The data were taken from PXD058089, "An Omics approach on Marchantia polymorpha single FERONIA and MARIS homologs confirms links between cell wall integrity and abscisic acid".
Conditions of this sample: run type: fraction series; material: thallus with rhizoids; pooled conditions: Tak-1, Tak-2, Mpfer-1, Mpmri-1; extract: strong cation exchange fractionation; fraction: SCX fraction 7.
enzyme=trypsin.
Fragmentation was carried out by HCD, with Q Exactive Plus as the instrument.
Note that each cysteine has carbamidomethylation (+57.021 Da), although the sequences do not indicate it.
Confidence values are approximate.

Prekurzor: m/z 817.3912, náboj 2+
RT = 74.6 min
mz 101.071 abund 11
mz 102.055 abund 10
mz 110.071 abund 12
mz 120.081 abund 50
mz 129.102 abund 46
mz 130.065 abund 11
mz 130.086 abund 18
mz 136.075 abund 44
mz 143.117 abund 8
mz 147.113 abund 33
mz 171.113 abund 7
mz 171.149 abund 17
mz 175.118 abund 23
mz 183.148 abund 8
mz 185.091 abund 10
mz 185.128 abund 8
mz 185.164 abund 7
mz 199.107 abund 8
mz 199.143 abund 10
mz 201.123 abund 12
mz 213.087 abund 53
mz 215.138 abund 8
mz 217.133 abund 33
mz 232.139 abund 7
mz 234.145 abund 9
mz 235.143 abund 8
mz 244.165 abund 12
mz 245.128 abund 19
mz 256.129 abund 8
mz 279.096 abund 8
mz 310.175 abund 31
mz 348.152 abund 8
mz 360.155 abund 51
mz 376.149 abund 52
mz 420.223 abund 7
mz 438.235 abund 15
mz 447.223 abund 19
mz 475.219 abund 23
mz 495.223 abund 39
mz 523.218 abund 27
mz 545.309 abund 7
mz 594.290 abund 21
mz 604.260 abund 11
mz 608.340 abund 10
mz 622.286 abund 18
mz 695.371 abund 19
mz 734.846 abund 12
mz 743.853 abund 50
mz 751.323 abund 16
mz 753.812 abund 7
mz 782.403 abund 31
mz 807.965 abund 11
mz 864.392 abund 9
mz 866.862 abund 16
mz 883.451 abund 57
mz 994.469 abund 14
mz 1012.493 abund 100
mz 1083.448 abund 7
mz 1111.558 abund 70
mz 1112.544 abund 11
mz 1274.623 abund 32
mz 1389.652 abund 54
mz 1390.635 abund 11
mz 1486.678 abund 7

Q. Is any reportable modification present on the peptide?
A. No, none to report.

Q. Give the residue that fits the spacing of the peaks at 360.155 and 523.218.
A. Delta = 163.063; match: tyrosine (Y) (residue mass 163.063).

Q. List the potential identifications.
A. FPDYVETSSGLQYK [very high]

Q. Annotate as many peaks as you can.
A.
- 101.071: Imm-Q
- 102.055: Imm-E
- 120.081: Imm-F
- 129.102: y1-H2O
- 130.086: y1-NH3
- 136.075: Imm-Y
- 143.117: internal GL-CO
- 147.113: y1
- 171.113: internal GL
- 185.091: internal PD-CO
- 213.087: internal PD
- 217.133: a2
- 245.128: b2
- 279.096: internal DY
- 310.175: y2
- 360.155: b3
- 376.149: internal PDY
- 420.223: y3-H2O
- 438.235: y3
- 475.219: internal PDYV
- 495.223: a4
- 523.218: b4
- 594.290: a5
- 604.260: internal PDYVE
- 608.340: y5
- 622.286: b5
- 695.371: y6
- 734.846: y13-H2O 2+
- 743.853: y13 2+
- 751.323: b6
- 782.403: y7
- 883.451: y8
- 1012.493: y9
- 1111.558: y10
- 1274.623: y11
- 1389.652: y12

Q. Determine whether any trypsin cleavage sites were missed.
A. No missed cleavages.

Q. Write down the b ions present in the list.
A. b2, b3, b4, b5 and b6.

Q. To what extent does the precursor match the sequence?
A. With a calculated m/z of 817.3909, the error comes to +0.4 ppm.